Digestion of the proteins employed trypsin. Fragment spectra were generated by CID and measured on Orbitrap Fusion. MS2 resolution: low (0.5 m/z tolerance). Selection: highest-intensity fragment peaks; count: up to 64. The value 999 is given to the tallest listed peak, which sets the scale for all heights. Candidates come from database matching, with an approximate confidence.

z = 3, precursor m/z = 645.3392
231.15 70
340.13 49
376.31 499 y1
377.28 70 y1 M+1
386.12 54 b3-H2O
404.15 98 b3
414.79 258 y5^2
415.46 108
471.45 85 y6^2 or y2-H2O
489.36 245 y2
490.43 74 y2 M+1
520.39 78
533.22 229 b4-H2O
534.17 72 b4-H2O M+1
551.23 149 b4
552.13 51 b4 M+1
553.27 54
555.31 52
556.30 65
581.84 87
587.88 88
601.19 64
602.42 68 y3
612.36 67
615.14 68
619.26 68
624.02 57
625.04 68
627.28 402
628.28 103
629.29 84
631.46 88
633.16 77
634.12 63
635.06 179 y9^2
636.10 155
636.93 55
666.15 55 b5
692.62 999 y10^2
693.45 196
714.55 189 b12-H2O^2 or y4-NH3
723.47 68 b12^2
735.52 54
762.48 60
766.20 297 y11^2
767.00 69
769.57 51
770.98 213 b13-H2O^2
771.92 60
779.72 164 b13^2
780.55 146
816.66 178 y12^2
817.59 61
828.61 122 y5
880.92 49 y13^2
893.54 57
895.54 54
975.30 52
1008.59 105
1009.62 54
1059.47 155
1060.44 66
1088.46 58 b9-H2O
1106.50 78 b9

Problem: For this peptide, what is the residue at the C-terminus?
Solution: It is lysine (K).

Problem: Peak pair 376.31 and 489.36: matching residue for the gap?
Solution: The difference is 113.05, which corresponds to leucine or isoleucine (L/I), residue mass 113.08.

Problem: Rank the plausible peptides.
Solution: (ac)-METFDPTELPELLK(tmt) - 99%

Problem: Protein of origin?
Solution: DNA primase small subunit (PRIM1, P49642), residues 1 to 14.

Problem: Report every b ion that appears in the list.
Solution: b3, b4, b5, b9, b12 and b13.